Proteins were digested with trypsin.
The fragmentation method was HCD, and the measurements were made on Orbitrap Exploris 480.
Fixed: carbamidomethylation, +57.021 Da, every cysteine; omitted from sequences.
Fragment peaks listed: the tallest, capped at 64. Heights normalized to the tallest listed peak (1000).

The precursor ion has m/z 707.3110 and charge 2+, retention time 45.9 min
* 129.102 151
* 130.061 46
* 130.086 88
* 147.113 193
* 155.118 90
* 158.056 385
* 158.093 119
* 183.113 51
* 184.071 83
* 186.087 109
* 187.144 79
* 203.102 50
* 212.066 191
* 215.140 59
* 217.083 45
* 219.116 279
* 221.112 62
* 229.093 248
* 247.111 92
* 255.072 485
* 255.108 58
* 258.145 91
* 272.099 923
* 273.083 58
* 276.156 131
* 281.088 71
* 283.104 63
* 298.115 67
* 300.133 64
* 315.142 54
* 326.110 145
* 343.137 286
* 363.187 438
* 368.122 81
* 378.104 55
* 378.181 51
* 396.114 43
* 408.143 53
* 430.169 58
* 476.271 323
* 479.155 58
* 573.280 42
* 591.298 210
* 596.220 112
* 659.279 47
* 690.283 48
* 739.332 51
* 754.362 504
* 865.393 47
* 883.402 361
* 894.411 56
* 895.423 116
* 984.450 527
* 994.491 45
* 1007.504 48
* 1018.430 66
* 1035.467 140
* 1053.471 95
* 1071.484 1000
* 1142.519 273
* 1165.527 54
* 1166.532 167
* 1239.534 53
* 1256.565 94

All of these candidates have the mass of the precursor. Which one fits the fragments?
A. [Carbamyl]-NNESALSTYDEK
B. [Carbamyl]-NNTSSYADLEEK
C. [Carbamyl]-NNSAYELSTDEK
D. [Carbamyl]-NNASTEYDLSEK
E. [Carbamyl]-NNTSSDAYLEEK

It's D: [Carbamyl]-NNASTEYDLSEK.

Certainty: 0.90
Explained peaks: 129.102 y1-H2O; 130.061 a1; 130.086 y1-NH3; 147.113 y1; 158.056 b1; 158.093 int(NA-CO); 186.087 int(NA); 217.083 int(SE); 255.072 b2-NH3; 258.145 y2-H2O; 272.099 b2; 276.156 y2; 315.142 a3; 326.110 b3-NH3; 343.137 b3; 363.187 y3; 408.143 int(EYD); 430.169 b4; 476.271 y4; 591.298 y5; 754.362 y6; 865.393 y7-H2O; 883.402 y7; 984.450 y8; 1053.471 y9-H2O; 1071.484 y9; 1142.519 y10; 1239.534 y11-NH3; 1256.565 y11